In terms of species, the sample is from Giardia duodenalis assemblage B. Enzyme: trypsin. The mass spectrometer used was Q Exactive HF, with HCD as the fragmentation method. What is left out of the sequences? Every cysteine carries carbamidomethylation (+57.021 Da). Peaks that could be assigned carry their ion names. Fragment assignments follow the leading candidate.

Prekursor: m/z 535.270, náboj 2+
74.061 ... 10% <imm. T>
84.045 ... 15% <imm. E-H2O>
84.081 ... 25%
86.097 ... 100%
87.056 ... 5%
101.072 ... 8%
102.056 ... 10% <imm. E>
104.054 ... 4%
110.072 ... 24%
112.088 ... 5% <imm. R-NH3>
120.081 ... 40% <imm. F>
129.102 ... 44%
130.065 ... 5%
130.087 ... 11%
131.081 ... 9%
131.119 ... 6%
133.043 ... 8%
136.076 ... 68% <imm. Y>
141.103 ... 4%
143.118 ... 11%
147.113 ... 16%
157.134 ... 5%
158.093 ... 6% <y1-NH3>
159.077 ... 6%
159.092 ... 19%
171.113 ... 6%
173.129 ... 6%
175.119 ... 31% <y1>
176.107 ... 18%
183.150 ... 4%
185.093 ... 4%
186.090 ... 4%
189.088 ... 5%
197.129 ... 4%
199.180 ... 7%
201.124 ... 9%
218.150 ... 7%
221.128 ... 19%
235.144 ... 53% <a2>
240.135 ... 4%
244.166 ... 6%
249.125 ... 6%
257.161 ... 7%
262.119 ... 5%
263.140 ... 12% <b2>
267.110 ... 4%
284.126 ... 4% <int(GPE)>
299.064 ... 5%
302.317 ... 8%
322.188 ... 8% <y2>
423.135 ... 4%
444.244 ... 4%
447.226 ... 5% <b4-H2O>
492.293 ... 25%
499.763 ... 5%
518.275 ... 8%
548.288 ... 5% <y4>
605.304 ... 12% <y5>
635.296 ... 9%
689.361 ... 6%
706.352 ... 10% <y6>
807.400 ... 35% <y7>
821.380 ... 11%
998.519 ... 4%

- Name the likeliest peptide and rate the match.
  YVTTGPEFR
Assignment confidence: confident

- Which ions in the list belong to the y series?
  y1, y2, y4, y5, y6 and y7.